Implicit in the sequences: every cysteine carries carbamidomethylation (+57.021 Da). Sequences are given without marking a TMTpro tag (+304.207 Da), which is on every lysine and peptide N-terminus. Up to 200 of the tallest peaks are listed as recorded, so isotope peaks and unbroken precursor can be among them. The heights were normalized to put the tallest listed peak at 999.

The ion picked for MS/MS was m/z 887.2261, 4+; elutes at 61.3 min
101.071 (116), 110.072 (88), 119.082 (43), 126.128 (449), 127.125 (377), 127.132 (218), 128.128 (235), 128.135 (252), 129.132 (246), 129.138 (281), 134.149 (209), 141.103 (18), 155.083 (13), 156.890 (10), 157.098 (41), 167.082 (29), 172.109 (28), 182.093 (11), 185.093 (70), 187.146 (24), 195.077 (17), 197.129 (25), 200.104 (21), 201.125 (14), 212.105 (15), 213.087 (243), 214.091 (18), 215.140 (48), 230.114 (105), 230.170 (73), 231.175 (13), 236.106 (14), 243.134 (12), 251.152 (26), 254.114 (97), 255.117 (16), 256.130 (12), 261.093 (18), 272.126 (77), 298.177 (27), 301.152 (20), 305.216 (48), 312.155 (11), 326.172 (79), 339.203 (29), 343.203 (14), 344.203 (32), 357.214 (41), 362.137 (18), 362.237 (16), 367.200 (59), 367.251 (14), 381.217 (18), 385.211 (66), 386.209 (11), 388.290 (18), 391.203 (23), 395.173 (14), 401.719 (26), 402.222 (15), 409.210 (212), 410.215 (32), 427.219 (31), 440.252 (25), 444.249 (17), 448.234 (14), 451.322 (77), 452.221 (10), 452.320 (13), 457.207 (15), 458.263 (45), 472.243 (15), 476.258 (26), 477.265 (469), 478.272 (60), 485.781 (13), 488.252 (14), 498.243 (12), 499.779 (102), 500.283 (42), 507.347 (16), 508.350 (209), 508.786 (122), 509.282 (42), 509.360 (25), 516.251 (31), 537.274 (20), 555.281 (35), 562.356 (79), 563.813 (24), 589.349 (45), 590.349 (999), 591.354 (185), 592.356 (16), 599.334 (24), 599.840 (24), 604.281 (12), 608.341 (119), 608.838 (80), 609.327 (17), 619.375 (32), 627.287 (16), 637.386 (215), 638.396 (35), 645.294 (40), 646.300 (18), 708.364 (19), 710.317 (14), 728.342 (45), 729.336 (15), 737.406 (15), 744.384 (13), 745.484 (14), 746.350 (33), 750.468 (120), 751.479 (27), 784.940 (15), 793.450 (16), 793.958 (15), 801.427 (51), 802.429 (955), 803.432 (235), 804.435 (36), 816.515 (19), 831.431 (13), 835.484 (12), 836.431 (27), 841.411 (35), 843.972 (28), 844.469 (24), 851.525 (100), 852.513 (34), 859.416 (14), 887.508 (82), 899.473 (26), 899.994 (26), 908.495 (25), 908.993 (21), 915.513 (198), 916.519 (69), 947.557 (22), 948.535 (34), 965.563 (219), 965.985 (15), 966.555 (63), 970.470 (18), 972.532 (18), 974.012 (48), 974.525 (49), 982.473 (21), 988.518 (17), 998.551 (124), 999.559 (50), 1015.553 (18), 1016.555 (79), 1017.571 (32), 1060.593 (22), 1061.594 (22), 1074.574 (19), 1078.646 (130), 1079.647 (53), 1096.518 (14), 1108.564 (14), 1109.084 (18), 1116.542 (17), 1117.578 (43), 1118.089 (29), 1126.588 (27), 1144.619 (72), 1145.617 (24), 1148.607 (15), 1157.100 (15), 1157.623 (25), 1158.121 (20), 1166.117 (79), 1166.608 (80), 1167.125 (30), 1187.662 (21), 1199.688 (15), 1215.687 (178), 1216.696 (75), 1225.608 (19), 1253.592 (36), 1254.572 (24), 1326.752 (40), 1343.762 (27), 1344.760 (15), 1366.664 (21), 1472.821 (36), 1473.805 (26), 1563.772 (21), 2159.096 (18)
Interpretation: GDIPDLTQAPSSLMETLEQHLNTLEGK
How sure: firm
Not ruled out: none
Modified residues: only the fixed ones
Molecular formula: C141[13C]14H255N35[15N]4O52S
Mass error: +4.9 ppm
Share of listed intensity explained: 71%
Bond coverage: 20 of 26
Source protein: Clathrin coat assembly protein AP180 (Snap91, Q61548)
Protein positions: 262-288
Order not shown by the fragments: P4-D5, P10-L13, Q19-H20, E25-G26
Peak identities:
  590.349 b3
  802.429 b5
  477.265 b2
  126.128 tag reporter
  127.125 tag reporter
  129.138 tag reporter
  128.135 tag reporter
  129.132 tag reporter
  213.087 int. PD
  128.128 tag reporter
  803.432 b5 13C
  965.563 y6
  127.132 tag reporter
  637.386 y3
  134.149 tag reporter
  915.513 b6
  591.354 b3 13C
  1078.646 y7
  998.551 b7-H2O
  750.468 y4
  101.071 Imm-Q
  230.114 int. TQ
  851.525 y5
  254.114 int. PSS-H2O
  110.072 Imm-H
  326.172 int. DIP
  1016.555 b7
  562.356 a3
  1166.117 y18^2
  451.322 y1
  272.126 int. PSS
  1144.619 b8
  185.093 int. PS
  916.519 b6 13C
  385.211 int. PSSL
  478.272 b2 13C
  1079.647 y7 13C
  801.427 y19^3
  999.559 b7-H2O 13C
  305.216 tag ion
  974.012 y14^2
  215.140 int. LT
  157.098 int. PS-CO
  645.294 int. PSSLME
  804.435 b5 13C2
  1472.821 y10
  555.281 int. PDLTQ
  948.535 y6-NH3
  619.375 y3-H2O
  427.219 int. PDLT
  516.251 int. PSSLM
  167.082 int. PS-H2O
  172.109 int. QA-CO
  843.972 y12^2
  1343.762 y9
  251.152 int. HL
  197.129 int. LT-H2O
  908.495 y13^2
  1145.617 b8 13C
  844.469 y12^2 13C
  187.146 int. LT-CO
  947.557 y6-H2O
  200.104 int. QA
  908.993 y13^2 13C
  301.152 int. TQA
  1225.608 b20-H2O^2
  261.093 int. ME
  214.091 int. PD 13C
  646.300 int. PSSLME 13C
  1109.084 y17-NH3^2
  362.137 int. MET
  592.356 b3 13C2
  255.117 int. PSS-H2O 13C
  793.450 y11^2
  362.237 b1
  1157.100 y18-H2O^2
  212.105 int. TQ-H2O
  784.940 y11-NH3^2
  793.958 y11^2 13C
  472.243 int. TLEQ
  1344.760 y9 13C
  201.125 int. SL
  243.134 int. LE
  256.130 int. APS

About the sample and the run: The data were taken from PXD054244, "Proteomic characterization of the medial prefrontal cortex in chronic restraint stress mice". Species sampled: Mus musculus. Experimental condition: material: medial prefrontal cortex. The proteins were cleaved with trypsin. The instrument in this experiment was Orbitrap Fusion Lumos.